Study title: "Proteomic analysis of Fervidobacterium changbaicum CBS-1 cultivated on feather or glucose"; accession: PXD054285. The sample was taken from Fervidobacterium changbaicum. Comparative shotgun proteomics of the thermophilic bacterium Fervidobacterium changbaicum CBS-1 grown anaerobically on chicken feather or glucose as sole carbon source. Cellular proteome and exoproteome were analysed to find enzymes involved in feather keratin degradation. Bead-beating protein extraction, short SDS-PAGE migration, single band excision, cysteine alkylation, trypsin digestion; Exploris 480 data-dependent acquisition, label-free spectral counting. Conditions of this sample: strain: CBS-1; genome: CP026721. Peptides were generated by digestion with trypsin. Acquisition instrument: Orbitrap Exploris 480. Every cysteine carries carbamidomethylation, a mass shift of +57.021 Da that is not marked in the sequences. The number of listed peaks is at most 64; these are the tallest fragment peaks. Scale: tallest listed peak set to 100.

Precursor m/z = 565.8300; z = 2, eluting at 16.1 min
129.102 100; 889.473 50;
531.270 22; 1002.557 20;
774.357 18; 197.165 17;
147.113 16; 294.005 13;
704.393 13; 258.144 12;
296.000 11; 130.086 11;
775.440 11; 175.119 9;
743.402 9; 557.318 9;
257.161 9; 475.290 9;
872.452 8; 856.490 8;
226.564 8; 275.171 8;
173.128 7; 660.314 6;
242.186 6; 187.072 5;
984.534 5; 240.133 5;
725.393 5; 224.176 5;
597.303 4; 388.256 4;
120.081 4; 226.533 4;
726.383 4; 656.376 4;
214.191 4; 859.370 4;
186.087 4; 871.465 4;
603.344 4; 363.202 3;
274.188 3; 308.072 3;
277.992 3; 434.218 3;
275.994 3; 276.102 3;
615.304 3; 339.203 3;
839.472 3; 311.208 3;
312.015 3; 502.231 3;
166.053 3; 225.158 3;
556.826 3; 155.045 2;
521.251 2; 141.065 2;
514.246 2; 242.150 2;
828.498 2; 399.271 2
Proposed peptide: KINATQSLQK - very strong
PTMs: none
Chemical formula: C48H87N15O16
Calculated monoisotopic mass: 1129.6455 Da
Bonds covered: 9 of 9
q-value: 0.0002
Taxon: Fervidobacterium changbaicum
Measured neutral mass: 1129.645 Da
Peak annotations:
- y_1-H2O, 129.102
- y_8, 889.473
- y_9, 1002.557
- y_1, 147.113
- y_6, 704.393
- y_2-NH3, 258.144
- y_1-NH3, 130.086
- y_7, 775.440
- b_7, 743.402
- parent-NH3++, 557.318
- y_2-H2O, 257.161
- y_4, 475.290
- y_8-NH3, 872.452
- b_8, 856.490
- y_2, 275.171
- b_2, 242.186
- b_9, 984.534
- b_7-H2O, 725.393
- b_2-H2O, 224.176
- y_3, 388.256
- b_7-NH3, 726.383
- b_6, 656.376
- a_2, 214.191
- int. NA, 186.087
- y_8-H2O, 871.465
- y_5, 603.344
- b_7-H2O++, 363.202
- b_3-NH3, 339.203
- b_8-NH3, 839.472
- b_2-NH3, 225.158
- parent-H2O++, 556.826
- int. LQ, 242.150
- a_8, 828.498